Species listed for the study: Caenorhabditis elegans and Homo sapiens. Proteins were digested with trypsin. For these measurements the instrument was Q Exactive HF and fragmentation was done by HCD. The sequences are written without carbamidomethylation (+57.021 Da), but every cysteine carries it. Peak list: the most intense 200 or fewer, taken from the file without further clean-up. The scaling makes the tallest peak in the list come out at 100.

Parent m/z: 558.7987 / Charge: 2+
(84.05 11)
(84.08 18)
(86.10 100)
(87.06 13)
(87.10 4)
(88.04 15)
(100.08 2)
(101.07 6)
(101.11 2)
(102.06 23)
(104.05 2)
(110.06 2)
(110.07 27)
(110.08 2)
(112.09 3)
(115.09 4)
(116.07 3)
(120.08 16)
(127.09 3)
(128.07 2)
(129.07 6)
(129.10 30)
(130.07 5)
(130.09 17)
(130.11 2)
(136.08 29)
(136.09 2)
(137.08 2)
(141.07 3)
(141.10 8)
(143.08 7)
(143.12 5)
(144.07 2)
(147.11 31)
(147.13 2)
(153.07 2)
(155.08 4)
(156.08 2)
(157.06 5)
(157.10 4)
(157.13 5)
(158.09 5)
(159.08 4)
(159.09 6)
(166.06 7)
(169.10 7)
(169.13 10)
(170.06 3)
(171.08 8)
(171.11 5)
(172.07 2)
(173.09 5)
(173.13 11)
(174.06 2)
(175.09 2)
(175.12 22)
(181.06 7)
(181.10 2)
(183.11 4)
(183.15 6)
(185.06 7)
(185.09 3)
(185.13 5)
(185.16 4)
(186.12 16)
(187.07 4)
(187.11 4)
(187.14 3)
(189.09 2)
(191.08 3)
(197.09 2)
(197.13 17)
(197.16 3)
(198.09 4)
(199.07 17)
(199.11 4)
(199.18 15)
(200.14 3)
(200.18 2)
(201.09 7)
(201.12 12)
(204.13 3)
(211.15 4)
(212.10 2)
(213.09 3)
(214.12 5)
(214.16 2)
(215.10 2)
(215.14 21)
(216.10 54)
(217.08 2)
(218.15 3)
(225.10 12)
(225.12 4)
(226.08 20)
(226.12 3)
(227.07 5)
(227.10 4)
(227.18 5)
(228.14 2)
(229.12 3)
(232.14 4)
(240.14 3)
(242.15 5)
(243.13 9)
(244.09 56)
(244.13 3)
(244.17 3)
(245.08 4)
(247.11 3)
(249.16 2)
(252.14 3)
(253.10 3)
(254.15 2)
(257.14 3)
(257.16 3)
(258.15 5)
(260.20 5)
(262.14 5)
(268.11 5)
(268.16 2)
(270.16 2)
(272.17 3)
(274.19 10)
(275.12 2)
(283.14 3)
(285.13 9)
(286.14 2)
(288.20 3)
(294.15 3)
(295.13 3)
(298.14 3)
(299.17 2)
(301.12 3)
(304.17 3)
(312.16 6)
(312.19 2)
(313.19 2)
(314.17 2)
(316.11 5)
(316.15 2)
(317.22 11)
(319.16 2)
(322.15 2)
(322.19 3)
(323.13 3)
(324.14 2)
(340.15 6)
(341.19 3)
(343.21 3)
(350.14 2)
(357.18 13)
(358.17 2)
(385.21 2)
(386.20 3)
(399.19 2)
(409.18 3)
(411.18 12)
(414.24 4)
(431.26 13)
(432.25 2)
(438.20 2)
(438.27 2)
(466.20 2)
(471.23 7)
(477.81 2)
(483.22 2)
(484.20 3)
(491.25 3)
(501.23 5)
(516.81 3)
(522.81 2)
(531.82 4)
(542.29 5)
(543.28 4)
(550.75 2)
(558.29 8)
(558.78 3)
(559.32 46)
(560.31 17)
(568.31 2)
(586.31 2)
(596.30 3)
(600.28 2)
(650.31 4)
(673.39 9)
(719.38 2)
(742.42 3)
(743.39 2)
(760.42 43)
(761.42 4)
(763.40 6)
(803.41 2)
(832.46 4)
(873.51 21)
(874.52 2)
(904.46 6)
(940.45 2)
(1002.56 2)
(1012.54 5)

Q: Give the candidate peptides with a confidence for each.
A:
- NEISIENGLK (very strong, 99%)

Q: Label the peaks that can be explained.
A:
m/z 84.05: immonium E-H2O
m/z 84.08: immonium K-NH3
m/z 86.10: immonium L/I
m/z 87.06: a1
m/z 87.10: immonium L/I M+1
m/z 101.11: immonium K
m/z 102.06: immonium E
m/z 129.10: y1-H2O
m/z 130.09: y1-NH3
m/z 130.11: y1-H2O M+1
m/z 147.11: y1
m/z 216.10: a2
m/z 226.08: b2-H2O
m/z 227.07: b2-NH3
m/z 244.09: b2
m/z 260.20: y2
m/z 317.22: y3
m/z 340.15: b3-NH3
m/z 357.18: b3
m/z 414.24: y4-NH3
m/z 431.26: y4
m/z 542.29: y5-H2O
m/z 543.28: y5-NH3
m/z 673.39: y6
m/z 742.42: y7-H2O
m/z 743.39: y7-NH3
m/z 760.42: y7
m/z 761.42: y7 M+1
m/z 873.51: y8
m/z 874.52: y8 M+1
m/z 1002.56: y9

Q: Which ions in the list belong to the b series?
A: b2 and b3.

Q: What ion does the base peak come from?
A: What appears at m/z 86.10 is immonium L/I, namely the immonium ion of leucine or isoleucine.